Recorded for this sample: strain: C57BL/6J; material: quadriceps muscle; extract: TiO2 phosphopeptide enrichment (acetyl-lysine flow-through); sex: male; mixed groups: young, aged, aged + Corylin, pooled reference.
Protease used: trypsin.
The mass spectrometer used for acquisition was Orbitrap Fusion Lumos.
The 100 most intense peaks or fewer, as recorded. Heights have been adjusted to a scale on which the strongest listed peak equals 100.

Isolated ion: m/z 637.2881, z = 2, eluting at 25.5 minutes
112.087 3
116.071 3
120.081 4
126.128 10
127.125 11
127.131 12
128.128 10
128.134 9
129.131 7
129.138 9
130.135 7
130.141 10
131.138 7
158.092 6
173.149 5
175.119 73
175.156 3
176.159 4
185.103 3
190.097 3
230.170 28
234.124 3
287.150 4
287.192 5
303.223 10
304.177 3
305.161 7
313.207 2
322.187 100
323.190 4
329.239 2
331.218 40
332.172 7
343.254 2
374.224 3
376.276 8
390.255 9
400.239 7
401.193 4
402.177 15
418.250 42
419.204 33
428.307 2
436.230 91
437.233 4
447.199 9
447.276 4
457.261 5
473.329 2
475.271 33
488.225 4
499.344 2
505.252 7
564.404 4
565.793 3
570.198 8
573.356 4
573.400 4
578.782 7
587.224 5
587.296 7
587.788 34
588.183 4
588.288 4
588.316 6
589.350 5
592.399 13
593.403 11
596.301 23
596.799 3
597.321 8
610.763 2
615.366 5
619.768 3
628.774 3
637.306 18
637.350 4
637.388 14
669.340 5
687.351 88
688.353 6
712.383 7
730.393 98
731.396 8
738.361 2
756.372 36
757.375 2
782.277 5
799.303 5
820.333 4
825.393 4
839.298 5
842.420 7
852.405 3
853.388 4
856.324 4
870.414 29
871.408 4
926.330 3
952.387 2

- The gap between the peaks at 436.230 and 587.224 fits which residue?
  The step is 150.994; cysteine (C) with trioxidation has residue mass 150.994 and matches it.

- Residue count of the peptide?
  Peptide length = 9 residues.

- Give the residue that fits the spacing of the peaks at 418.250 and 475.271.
  A residue mass of 57.021, that of glycine (G), matches the observed gap of 57.021.

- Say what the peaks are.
  322.19 = y2, 436.23 = y3, 687.35 = b5, 175.12 = y1, 418.25 = b2, 331.22 = b1, 475.27 = b3, 419.20 = y3-NH3, 230.17 = cleaved tag, 127.13 = reporter ion, 127.13 = reporter ion, 128.13 = reporter ion, 303.22 = a1, 126.13 = reporter ion, 130.14 = reporter ion, 129.14 = reporter ion, 128.13 = reporter ion, 390.26 = a2, 570.20 = y4-NH3, 129.13 = reporter ion, 305.16 = y2-NH3, 400.24 = b2-H2O, 130.14 = reporter ion, 131.14 = reporter ion, 158.09 = y1-NH3, 688.35 = b5 M+1, 669.34 = b5-H2O, 457.26 = b3-H2O, 799.30 = y6, 782.28 = y6-NH3, 839.30 = y7-NH3, 587.22 = y4, 120.08 = F immonium, 437.23 = y3 M+1, 447.28 = a3, 820.33 = b6-H2O, 856.32 = y7, 323.19 = y2 M+1, 304.18 = y2-H2O, 926.33 = y8-NH3, 112.09 = R-NH3 immonium, 628.77 = parent-NH3++, 952.39 = b7

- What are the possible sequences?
  (+229.16)-TSGPDC(+47.98)NFR
Confidence in the match: probable

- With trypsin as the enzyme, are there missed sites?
  The peptide contains none.